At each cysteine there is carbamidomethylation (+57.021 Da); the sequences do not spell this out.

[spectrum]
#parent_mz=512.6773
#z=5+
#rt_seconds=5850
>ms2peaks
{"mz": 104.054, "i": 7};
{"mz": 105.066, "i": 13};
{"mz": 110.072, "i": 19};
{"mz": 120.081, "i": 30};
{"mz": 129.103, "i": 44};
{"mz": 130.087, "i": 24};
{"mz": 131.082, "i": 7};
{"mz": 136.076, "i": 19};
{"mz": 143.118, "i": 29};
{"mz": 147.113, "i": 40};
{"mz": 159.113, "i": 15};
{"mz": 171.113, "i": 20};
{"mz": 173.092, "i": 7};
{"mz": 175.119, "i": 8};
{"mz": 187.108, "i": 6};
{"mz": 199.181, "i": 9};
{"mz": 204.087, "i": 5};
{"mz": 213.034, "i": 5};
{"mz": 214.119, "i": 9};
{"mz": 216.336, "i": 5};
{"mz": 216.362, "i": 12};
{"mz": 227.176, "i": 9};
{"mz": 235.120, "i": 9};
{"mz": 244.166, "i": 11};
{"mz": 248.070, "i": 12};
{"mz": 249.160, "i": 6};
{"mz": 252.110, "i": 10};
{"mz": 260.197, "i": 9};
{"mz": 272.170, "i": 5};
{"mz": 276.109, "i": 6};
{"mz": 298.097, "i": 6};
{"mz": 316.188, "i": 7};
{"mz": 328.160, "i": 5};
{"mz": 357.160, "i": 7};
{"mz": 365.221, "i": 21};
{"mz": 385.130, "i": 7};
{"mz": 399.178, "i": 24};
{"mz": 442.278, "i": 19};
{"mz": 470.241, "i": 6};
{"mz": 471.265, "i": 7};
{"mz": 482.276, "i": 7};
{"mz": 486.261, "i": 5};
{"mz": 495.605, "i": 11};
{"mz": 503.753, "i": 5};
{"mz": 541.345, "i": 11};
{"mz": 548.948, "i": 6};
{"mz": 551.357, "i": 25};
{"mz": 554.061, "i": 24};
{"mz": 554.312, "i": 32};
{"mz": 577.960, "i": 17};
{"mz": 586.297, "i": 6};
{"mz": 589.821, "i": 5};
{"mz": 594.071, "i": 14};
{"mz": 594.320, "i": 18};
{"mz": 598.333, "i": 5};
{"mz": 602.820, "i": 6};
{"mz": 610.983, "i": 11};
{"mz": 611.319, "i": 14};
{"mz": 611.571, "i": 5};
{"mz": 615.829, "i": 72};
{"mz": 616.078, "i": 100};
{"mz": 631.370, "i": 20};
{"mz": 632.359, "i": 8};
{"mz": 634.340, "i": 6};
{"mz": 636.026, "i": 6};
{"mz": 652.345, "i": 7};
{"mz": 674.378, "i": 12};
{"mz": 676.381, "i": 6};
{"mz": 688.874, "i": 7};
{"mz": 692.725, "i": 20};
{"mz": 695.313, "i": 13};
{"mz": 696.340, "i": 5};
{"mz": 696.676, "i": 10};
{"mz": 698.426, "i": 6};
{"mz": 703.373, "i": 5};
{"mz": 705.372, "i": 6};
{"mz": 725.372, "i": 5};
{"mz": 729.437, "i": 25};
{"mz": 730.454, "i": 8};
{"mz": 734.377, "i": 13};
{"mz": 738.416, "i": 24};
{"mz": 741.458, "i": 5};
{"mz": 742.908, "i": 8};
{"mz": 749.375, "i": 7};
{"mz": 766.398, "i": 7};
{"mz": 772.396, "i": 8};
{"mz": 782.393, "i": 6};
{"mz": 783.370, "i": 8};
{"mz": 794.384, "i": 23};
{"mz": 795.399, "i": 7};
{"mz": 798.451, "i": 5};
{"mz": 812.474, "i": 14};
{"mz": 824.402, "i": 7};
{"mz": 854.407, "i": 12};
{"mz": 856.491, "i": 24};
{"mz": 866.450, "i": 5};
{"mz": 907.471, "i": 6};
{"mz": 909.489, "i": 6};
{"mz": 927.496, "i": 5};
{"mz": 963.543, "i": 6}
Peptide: VSCHGLLDRDTLTKPHPCVLLK
How sure: 0.90
Modified residues: only the fixed ones; Explained intensity: 26%; Backbone bonds with an ion: 10 of 21; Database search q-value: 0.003; Source protein: Copine-6 (CPNE6, O95741); Precursor neutral mass: 2558.350 Da; Order taken from the database: V1-S2, G5-L6, D8-K14, P15-H16, P17-C18, V19-L20
Peaks accounted for: y1 +K (147.11), y2 +L (260.20), y6 (729.44), y6++ (365.22), y8 +PH (963.54), y8++ (482.28), y15+++ (598.33), y16+++ +L (636.03), y18+++ +GL (692.73), y19+++ +H (738.42), b2 +VS (187.11), b16+++ (610.98), b18+++ +PC (696.68), y1-H2O (129.10), y1-NH3 (130.09), b7-H2O (749.38), a2 (159.11), internal TLT (316.19), internal PCV (357.16), internal SCH (385.13), H immonium (110.07), b16+++ isotope (611.32)

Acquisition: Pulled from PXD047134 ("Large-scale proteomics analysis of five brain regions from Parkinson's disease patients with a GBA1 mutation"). Biological source: Homo sapiens. The sample: material: brain tissue; clinical group: idiopathic Parkinson's disease. The protease used was trypsin. Mass spectrometer Q Exactive HF, fragmentation HCD.